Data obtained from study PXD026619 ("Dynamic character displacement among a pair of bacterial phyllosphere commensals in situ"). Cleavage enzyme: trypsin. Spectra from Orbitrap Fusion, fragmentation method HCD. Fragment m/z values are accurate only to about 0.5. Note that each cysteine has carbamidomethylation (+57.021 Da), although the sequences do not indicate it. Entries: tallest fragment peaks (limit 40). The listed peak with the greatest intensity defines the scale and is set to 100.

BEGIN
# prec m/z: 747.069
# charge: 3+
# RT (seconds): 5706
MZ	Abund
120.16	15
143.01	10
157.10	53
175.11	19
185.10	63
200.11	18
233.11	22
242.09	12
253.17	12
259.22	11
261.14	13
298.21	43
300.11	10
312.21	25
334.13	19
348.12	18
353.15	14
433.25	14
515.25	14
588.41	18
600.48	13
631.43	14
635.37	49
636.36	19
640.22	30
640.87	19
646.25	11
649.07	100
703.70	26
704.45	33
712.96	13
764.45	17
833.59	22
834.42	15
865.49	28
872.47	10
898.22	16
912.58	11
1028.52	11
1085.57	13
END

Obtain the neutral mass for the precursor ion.
The m/z less the proton mass (1.00728), all multiplied by 3, is 2238.185 Da.

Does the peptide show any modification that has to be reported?
No, none.

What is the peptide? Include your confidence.
ALIFEGLAQPNGYTEPLLHR [99%]

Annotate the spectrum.
y(1) = 175.11; y(2) = 312.21; y(5) = 635.37; y(6) = 764.45; y(7) = 865.49; y(8) = 1028.52; y(9) = 1085.57; y(10)++ = 600.48; y(11)++ = 649.07; y(12)++ = 712.96; y(15)++ = 833.59; y(16)++ = 898.22; b(2) = 185.10; b(3) = 298.21; b(6) = 631.43; a(2) or y(1)-H2O = 157.10; y(7)++ or y(11)+++ = 433.25; F immonium = 120.16; y(5) iso1 = 636.36

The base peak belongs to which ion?
Identity of m/z 649.07: y(11)++ - the last 11 residues (PNGYTEPLLHR), charge 2+.